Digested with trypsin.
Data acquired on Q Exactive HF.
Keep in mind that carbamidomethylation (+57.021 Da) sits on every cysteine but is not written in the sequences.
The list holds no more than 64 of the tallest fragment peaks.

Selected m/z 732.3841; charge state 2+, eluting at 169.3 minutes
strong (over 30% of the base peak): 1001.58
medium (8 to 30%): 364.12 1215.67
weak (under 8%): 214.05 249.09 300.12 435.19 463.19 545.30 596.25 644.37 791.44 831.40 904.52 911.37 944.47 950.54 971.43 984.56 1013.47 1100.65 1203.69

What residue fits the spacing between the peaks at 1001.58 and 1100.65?
The step is 99.07; valine (V) has residue mass 99.07 and matches it.

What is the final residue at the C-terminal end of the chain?
That is arginine (R).

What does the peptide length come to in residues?
It contains 13 residues.

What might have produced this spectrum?
TM(+15.99)DVPIFVGIAER, 0.99

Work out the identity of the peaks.
249.09 -> b2, 300.12 -> b3-CH4SO, 364.12 -> b3, 435.19 -> a4, 463.19 -> b4, 545.30 -> y5, 644.37 -> y6, 791.44 -> y7, 904.52 -> y8, 984.56 -> y9-NH3, 1001.58 -> y9, 1100.65 -> y10, 1215.67 -> y11

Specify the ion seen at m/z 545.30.
Ion: y5. m/z: 545.30. Corresponds to the last 5 residues (GIAER), charge 1+.

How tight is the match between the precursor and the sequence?
The m/z calculates to 732.3818, so the error is +3.2 ppm.

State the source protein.
Immune mapped protein 2 N-terminal domain-containing protein (BN1205_057070, B9PWR9, Toxoplasma gondii), residues 203 to 215.

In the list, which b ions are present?
b2, b3 and b4.